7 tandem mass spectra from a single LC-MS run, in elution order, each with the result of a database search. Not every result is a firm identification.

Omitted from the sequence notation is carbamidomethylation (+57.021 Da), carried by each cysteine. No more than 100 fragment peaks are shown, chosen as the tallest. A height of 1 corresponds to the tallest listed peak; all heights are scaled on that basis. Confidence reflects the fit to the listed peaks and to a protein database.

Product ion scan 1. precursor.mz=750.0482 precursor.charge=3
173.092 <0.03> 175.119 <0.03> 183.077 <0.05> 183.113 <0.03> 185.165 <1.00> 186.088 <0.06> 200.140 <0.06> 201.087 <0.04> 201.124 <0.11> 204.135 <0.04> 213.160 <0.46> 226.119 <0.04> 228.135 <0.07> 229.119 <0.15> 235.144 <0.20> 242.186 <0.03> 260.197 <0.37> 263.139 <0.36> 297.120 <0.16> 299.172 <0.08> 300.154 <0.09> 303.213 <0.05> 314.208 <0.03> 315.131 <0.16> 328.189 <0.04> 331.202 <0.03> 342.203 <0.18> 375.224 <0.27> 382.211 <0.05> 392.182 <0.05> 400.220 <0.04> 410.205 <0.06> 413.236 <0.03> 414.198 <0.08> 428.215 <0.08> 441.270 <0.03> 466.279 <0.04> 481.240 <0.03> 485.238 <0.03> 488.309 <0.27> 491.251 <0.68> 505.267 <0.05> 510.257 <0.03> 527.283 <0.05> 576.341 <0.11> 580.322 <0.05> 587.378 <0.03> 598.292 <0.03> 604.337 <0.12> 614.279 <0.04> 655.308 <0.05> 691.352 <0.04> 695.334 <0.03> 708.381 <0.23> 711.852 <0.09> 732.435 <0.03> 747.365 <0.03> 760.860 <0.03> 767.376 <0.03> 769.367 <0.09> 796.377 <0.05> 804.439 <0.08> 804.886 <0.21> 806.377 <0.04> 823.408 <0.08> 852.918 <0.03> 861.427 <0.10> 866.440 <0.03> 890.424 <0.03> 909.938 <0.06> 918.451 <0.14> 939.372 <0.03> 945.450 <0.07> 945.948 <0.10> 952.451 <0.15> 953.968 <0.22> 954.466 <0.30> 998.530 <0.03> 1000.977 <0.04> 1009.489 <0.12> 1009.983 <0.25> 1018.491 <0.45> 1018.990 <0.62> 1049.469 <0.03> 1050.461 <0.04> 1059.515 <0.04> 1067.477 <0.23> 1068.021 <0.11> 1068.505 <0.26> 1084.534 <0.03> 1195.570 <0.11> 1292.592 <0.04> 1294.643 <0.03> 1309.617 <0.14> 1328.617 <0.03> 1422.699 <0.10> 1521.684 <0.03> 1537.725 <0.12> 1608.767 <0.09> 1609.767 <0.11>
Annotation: no ion series assigned
Likeliest peptide: unassigned

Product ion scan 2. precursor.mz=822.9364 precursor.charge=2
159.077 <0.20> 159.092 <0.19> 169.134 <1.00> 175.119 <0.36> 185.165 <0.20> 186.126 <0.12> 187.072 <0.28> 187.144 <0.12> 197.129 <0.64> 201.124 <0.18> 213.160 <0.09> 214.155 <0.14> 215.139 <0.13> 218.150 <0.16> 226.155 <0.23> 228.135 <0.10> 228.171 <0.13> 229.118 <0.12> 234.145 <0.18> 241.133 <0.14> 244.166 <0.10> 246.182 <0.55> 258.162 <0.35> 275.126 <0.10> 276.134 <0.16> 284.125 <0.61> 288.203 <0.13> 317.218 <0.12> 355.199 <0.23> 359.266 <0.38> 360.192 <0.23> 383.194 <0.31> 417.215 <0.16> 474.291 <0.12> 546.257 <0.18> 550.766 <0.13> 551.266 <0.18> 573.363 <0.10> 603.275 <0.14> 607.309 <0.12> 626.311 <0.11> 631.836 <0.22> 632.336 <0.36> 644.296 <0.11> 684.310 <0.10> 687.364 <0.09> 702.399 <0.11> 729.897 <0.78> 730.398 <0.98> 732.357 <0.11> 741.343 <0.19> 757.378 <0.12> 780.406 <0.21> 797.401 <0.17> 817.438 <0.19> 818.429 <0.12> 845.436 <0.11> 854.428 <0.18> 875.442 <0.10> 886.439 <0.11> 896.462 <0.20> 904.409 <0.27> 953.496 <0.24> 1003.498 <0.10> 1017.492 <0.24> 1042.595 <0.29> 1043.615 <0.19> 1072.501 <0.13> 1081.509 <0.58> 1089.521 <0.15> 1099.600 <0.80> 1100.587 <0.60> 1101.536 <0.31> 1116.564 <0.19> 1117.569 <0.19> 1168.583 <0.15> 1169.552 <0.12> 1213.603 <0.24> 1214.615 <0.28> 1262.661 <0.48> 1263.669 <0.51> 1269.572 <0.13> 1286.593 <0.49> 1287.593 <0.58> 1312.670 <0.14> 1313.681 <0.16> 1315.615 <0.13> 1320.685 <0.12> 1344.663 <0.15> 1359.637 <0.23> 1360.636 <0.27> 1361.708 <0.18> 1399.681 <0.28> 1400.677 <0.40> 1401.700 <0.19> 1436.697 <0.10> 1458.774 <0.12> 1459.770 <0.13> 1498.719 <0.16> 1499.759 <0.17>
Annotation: y2 = 244.166, b2 = 187.072, b3 = 284.125, b4 = 383.194, b5 = 546.257, b6 = 603.275, b12 = 1286.593, b13 = 1399.681, y2-H2O = 226.155, y7-H2O = 797.401, b12-NH3 = 1269.572, a2 = 159.077, a4 = 355.199, b12 M+1 = 1287.593, b13 M+1 = 1400.677
Likeliest peptide: GEPVYGPKDDIDLPK as its M+2 isotope (possible, 40%)

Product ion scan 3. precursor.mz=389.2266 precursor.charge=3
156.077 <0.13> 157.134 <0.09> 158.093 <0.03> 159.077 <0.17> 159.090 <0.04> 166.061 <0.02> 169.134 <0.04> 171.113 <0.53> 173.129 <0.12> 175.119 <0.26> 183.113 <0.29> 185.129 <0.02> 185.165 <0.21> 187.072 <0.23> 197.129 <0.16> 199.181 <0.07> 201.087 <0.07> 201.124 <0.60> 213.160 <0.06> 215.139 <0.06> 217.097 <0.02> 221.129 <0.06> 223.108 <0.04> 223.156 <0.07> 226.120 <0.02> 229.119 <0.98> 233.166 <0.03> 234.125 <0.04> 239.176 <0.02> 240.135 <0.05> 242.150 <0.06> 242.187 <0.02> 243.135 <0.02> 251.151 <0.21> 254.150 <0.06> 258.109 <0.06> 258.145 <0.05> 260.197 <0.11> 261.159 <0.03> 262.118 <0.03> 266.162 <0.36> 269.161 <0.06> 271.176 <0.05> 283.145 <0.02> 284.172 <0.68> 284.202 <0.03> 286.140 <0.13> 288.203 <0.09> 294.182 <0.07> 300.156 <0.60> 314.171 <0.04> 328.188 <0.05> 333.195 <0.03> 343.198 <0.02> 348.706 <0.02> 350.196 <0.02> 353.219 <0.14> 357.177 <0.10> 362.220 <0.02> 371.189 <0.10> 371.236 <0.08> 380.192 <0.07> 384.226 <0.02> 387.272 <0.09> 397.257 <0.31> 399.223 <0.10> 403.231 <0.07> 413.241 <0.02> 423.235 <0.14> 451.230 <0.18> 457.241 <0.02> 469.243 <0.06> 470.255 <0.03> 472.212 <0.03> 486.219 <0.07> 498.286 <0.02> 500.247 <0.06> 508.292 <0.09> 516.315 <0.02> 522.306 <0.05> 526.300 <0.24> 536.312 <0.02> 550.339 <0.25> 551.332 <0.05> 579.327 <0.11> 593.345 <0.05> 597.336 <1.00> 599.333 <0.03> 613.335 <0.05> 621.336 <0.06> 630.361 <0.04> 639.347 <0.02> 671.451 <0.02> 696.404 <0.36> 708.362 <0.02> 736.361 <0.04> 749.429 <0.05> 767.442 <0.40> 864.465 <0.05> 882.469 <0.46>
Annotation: y1 = 175.119, y3 = 403.231, y5 = 597.336, y6 = 696.404, y6^2+ = 348.706, b2 = 171.113, b3 = 242.150, y1-NH3 = 158.093, y5-H2O = 579.327
Likeliest peptide: GLAVEVPPLDR (confident, 98%)
Modifications: none | Mass error: +6.6 ppm | Cleavages seen: 6 of 10 | Order not fixed by the main ion series: G1-L2, V4-E5, L9-D10

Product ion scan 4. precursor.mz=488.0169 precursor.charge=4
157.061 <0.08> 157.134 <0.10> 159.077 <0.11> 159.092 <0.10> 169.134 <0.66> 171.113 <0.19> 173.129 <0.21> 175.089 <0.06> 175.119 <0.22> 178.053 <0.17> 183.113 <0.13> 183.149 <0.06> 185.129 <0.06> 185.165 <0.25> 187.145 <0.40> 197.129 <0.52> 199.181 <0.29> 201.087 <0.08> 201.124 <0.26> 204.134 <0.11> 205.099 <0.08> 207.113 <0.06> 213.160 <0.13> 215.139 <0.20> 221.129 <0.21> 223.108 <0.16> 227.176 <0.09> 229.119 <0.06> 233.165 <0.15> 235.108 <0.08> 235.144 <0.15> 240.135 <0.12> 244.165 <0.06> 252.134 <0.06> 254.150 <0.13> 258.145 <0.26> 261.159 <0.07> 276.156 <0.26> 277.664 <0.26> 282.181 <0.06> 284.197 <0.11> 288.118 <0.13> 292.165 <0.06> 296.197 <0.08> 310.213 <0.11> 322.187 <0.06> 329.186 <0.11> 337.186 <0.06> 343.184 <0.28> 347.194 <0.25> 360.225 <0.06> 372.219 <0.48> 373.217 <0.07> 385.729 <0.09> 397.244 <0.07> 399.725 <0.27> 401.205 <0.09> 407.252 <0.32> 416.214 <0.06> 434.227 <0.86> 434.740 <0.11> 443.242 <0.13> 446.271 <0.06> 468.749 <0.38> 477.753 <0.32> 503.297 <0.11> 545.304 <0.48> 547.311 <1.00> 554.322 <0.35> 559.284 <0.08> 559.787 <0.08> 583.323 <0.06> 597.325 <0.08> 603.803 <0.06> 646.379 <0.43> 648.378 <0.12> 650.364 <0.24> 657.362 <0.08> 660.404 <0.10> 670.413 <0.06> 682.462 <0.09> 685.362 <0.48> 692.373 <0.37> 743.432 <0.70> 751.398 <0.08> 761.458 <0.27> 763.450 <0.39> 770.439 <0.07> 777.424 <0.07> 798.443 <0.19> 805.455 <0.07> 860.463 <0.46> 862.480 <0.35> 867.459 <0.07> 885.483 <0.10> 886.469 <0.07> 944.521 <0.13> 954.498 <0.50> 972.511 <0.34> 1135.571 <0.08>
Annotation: y2 = 276.156, y3 = 347.194, y4 = 434.227, y5 = 547.311, y6 = 646.379, y7 = 743.432, y7^2+ = 372.219, b3 = 407.252, b4 = 554.322, b4^2+ = 277.664, b5 = 685.362, b5^2+ = 343.184, b6 = 798.443, b6^2+ = 399.725, b7 = 885.483, b7^2+ = 443.242, b8 = 972.511, b9 = 1135.571, b10^2+ = 603.803, y2-H2O = 258.145, y3-H2O = 329.186, y4-H2O = 416.214, b7-H2O = 867.459, b8-H2O = 954.498, b8-H2O^2+ = 477.753, b9-H2O^2+ = 559.284, a5 = 657.362, a8 = 944.521, internal-SA = 159.077, internal-PV-CO = 169.134, internal-LS-CO = 173.129, internal-LS-H2O = 183.113, internal-VI-CO = 185.165, internal-PV = 197.129, internal-AE = 201.087, internal-LS = 201.124, internal-YA-CO = 207.113, internal-VI = 213.160, internal-YA = 235.108, internal-SAE = 288.118, internal-PVI = 310.213, internal-PVIS = 397.244, internal-ISAE = 401.205, internal-PVISAE = 597.325, b9-H2O^2+ M+1 = 559.787
Likeliest peptide: RIHFMLSSYAPVISAEK (confident, 99%)
Modifications: none | Mass error: +7.4 ppm | Cleavages seen: 13 of 16 | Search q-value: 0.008 | Order not fixed by the main ion series: R1-H3, E16-K17

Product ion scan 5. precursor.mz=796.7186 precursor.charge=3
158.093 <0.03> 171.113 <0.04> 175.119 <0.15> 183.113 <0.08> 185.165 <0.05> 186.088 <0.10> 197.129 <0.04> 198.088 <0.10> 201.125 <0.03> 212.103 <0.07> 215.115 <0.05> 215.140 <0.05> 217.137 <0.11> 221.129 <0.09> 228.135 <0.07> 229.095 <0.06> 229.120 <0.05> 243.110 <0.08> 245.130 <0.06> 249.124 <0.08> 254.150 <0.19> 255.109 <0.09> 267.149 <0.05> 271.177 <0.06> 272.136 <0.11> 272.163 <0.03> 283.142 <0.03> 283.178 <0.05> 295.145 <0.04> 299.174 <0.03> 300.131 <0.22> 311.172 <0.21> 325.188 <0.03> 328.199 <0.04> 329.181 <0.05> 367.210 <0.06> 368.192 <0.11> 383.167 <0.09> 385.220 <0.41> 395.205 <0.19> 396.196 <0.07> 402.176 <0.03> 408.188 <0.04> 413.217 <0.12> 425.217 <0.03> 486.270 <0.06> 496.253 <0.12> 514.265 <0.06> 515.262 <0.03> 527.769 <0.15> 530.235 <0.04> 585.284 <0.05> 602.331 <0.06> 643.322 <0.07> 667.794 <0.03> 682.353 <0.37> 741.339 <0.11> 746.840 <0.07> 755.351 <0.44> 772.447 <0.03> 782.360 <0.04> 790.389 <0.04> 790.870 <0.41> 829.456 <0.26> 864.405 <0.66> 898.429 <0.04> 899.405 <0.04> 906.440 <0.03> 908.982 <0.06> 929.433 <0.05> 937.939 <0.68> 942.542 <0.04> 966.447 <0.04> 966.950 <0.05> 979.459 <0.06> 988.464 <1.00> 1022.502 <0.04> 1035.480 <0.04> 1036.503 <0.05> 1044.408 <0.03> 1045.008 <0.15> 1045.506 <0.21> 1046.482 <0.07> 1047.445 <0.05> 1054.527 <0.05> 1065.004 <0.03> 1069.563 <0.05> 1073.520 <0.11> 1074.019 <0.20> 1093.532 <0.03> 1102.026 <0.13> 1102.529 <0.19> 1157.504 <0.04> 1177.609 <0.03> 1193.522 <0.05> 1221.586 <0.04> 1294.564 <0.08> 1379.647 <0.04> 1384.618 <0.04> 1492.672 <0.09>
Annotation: y1 = 175.119, y3 = 425.217, y6 = 682.353, b3 = 186.088, b4 = 243.110, b5 = 300.131, b6 = 413.217, b7 = 514.265, y3-NH3 = 408.188, y17-NH3^2+ = 979.459, b6-H2O = 395.205, b7-H2O = 496.253, b8-H2O = 643.322, b12-H2O = 1073.520, a3 = 158.093, a4 = 215.115, a5 = 272.136, a6 = 385.220, a7 = 486.270
Likeliest peptide: GGAGGLTFFAPN(deam)EDRVDSGLYSR as its M+1 isotope (likely, 75%); else GGAGGLTFFAPNEDRVDSGLYSR as its M+2 isotope (unlikely, 15%)
A deamidated peptide is hard to tell from a heavier isotope of the unmodified one.

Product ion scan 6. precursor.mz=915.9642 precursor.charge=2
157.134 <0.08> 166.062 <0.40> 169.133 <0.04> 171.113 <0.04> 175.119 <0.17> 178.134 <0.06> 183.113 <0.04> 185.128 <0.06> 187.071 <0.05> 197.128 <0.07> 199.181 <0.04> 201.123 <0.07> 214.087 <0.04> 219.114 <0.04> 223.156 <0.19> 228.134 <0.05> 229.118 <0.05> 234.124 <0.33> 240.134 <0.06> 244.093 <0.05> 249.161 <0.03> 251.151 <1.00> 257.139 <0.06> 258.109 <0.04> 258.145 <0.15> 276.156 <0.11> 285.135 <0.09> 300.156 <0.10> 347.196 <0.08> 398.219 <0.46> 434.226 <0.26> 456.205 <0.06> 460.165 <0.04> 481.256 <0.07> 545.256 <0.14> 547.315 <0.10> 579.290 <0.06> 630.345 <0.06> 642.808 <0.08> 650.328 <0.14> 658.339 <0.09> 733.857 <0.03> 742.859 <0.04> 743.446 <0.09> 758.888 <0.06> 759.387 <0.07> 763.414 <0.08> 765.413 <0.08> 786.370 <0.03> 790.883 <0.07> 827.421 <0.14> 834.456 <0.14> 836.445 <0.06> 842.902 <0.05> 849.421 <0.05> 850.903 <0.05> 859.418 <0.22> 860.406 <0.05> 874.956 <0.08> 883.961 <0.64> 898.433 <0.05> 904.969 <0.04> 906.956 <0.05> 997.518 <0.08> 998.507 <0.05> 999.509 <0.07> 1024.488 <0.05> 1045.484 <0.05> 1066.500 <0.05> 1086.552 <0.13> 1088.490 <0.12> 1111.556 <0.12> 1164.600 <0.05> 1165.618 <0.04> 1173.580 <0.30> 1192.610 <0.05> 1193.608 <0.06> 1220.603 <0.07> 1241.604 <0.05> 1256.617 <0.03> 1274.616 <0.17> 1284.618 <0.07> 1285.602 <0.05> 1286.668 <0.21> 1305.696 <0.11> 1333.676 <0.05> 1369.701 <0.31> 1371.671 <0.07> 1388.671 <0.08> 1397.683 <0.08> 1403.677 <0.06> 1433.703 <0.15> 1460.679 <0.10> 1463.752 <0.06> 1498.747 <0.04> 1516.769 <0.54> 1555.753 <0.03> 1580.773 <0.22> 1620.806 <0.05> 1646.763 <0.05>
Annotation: no ion series assigned
Likeliest peptide: unidentified

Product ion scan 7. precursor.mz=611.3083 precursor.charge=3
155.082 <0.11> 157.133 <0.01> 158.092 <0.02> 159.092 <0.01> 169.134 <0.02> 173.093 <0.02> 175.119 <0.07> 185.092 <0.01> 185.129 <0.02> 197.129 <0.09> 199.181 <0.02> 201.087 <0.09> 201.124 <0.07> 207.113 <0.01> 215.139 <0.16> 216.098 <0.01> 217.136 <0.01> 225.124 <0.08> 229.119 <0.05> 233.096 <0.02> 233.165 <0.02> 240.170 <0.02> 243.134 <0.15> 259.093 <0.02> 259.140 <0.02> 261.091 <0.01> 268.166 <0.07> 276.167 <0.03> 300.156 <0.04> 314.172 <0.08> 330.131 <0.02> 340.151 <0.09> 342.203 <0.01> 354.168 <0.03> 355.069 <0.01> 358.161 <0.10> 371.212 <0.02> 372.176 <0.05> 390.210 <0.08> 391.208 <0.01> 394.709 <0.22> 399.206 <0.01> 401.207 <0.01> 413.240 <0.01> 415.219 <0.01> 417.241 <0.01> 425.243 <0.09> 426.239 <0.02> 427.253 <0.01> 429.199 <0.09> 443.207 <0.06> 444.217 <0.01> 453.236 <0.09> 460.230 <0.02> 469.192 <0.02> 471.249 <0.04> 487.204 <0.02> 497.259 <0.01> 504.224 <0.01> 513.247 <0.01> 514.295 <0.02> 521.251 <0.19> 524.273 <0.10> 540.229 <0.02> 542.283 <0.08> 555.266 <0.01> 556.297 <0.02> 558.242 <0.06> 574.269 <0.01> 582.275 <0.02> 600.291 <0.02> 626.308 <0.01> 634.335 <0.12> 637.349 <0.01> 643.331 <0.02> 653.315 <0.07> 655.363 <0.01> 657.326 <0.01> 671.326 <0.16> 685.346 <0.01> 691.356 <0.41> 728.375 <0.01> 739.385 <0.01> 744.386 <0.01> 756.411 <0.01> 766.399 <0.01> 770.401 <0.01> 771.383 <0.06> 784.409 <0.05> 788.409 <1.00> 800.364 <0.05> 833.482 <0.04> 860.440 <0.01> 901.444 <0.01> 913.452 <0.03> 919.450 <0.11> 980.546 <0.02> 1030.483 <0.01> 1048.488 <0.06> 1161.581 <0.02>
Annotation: no ion series assigned
Likeliest peptide: none found

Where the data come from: Proteins were proteolysed with trypsin. Run on Q Exactive.